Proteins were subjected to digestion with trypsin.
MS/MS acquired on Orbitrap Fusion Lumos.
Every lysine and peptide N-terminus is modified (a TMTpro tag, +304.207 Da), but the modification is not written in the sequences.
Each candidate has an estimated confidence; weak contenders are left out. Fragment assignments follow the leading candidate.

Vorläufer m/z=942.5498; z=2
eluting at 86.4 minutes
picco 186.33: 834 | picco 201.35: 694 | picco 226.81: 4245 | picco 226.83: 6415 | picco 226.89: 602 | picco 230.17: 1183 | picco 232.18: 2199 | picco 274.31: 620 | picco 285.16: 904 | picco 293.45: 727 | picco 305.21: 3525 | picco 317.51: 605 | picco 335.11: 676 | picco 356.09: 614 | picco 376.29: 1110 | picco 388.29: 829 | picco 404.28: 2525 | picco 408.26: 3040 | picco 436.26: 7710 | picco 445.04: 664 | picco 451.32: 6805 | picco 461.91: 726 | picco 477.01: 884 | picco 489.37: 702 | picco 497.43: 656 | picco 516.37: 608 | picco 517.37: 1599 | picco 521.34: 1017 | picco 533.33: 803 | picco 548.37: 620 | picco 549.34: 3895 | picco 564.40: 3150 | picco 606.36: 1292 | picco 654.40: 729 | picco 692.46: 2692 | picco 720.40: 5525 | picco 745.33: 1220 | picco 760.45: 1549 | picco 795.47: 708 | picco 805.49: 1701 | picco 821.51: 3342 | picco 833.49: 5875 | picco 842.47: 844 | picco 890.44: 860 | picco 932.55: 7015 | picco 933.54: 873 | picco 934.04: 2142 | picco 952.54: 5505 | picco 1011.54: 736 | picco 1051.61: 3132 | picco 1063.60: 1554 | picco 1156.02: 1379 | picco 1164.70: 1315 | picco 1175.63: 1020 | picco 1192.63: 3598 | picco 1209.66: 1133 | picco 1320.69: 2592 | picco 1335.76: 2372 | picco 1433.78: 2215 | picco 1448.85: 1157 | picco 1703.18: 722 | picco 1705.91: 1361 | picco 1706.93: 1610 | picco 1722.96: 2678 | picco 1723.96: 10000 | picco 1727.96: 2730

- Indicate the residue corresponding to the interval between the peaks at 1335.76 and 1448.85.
  The distance between the peaks is 113.09, which fits the residue mass of leucine or isoleucine (L/I), 113.08.

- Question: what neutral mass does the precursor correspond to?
  Using (m/z − 1.00728) × 2, the mass is 1883.085 Da.

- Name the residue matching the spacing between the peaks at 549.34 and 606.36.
  Difference 57.02, in line with glycine (G) (residue mass 57.02).

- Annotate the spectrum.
  451.32 -> y1 +K; 564.40 -> y2 +L; 692.46 -> y3 +Q; 821.51 -> y4 +E; 952.54 -> y5 +M; 1051.61 -> y6 +V; 1164.70 -> y7 +L; 1335.76 -> y9 +GN; 1448.85 -> y10 +I; 436.26 -> b1 +M; 549.34 -> b2 +I; 606.36 -> b3 +G; 720.40 -> b4 +N; 833.49 -> b5 +L; 932.55 -> b6 +V; 1063.60 -> b7 +M; 1192.63 -> b8 +E; 1320.69 -> b9 +Q; 1433.78 -> b10 +L; 408.26 -> a1; 521.34 -> a2; 805.49 -> a5; 933.54 -> precursor-H2O^2; 934.04 -> precursor-NH3^2; 285.16 -> int(IGN); 305.21 -> intact tag

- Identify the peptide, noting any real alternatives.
  1. MIGNLVMEQLK (0.99)